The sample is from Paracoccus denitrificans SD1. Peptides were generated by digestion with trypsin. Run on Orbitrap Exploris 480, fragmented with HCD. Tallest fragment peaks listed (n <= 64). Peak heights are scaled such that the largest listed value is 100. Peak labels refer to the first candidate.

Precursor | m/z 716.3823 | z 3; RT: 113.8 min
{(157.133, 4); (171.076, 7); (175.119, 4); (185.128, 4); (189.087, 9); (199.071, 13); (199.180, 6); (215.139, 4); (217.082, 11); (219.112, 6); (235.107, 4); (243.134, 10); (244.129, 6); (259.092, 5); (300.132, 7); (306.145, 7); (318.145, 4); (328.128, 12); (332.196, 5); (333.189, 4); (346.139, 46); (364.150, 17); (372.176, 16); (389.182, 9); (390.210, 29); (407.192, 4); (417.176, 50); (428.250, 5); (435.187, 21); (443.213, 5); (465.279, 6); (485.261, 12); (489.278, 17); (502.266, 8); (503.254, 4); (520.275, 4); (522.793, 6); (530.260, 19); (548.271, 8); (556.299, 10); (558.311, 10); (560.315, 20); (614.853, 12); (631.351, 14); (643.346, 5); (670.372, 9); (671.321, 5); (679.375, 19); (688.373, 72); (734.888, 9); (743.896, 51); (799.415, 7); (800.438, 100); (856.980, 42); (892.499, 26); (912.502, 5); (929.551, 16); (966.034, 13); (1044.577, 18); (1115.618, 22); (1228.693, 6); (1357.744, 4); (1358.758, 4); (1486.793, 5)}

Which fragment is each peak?
| m/z | ion |
|---|---|
| 157.133 | AI-CO internal |
| 175.119 | y1 |
| 185.128 | AI internal |
| 189.087 | a2 |
| 199.071 | b2-H2O |
| 215.139 | IE-CO internal |
| 217.082 | b2 |
| 219.112 | FA internal |
| 235.107 | SF internal |
| 243.134 | IE internal |
| 244.129 | DK internal |
| 259.092 | EE internal |
| 306.145 | SFA internal |
| 332.196 | FAI internal |
| 333.189 | y3 |
| 346.139 | b3-H2O |
| 364.150 | b3 |
| 372.176 | IEE internal |
| 390.210 | y4 |
| 407.192 | a4 |
| 417.176 | b4-H2O |
| 428.250 | LADK internal |
| 435.187 | b4 |
| 443.213 | EELA internal |
| 465.279 | y10^2 |
| 485.261 | IIEE internal |
| 489.278 | y5 |
| 520.275 | a5 |
| 522.793 | y11^2 |
| 530.260 | b5-H2O |
| 548.271 | b5 |
| 558.311 | y12^2 |
| 560.315 | y6 |
| 614.853 | y13^2 |
| 631.351 | y7 |
| 643.346 | b6-H2O |
| 679.375 | y14^2 |
| 688.373 | y8 |
| 734.888 | y15-H2O^2 |
| 743.896 | y15^2 |
| 800.438 | y16^2 |
| 856.980 | y17^2 |
| 892.499 | y18^2 |
| 929.551 | y10 |
| 966.034 | y19^2 |
| 1044.577 | y11 |
| 1115.618 | y12 |
| 1228.693 | y13 |
| 1357.744 | y14 |
| 1358.758 | y14+i |
| 1486.793 | y15 |

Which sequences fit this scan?
1. ESFAIIEELADKLGAAVGASR 0.99